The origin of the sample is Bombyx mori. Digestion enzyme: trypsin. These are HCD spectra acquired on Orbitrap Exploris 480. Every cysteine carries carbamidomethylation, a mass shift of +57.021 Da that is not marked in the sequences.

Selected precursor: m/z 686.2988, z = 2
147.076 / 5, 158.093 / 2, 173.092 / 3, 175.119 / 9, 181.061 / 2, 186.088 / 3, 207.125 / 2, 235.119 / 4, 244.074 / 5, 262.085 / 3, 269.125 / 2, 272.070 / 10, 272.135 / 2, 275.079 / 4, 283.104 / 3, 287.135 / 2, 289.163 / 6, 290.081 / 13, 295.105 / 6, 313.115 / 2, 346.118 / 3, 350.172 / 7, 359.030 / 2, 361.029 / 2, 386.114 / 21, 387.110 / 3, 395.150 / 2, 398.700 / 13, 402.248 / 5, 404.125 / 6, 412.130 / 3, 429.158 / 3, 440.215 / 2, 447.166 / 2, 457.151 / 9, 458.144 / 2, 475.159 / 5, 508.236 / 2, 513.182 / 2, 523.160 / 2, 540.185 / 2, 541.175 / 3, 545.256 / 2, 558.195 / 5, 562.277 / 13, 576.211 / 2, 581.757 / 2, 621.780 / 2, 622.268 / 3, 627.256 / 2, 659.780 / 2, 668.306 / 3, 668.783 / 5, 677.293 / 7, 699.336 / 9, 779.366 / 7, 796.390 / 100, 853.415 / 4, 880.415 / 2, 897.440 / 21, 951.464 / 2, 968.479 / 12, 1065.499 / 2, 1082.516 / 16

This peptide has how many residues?
11 residues.

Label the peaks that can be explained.
175.119 is y1 | 289.163 is y2 | 402.248 is y3 | 562.277 is y4 | 699.336 is y5 | 350.172 is y5++ | 796.390 is y6 | 398.700 is y6++ | 897.440 is y7 | 968.479 is y8 | 1082.516 is y9 | 621.780 is y10++ | 290.081 is b2 | 404.125 is b3 | 475.159 is b4 | 576.211 is b5 | 158.093 is y1-NH3 | 272.135 is y2-NH3 | 545.256 is y4-NH3 | 779.366 is y6-NH3 | 880.415 is y7-NH3 | 440.215 is y7-H2O++ | 1065.499 is y9-NH3 | 272.070 is b2-H2O | 386.114 is b3-H2O | 457.151 is b4-H2O | 558.195 is b5-H2O | 262.085 is a2 | 447.166 is a4 | 677.293 is prec-H2O++ | 173.092 is int. AT | 186.088 is int. NA | 207.125 is int. PH-CO | 235.119 is int. PH | 269.125 is int. NAT-H2O | 287.135 is int. NAT | 346.118 is int. CNA | 395.150 is int. PHC | 508.236 is int. PHCI

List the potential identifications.
  ECNATPHCINR: 99%

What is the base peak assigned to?
The ion y6 accounts for m/z 796.390: the last 6 residues (PHCINR), charge 1+.

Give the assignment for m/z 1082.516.
The signal at m/z 1082.516 corresponds to y9, namely the last 9 residues (NATPHCINR), charge 1+.

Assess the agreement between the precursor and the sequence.
Calc. m/z 686.2983, error +0.8 ppm.

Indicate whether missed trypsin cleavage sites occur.
It has none.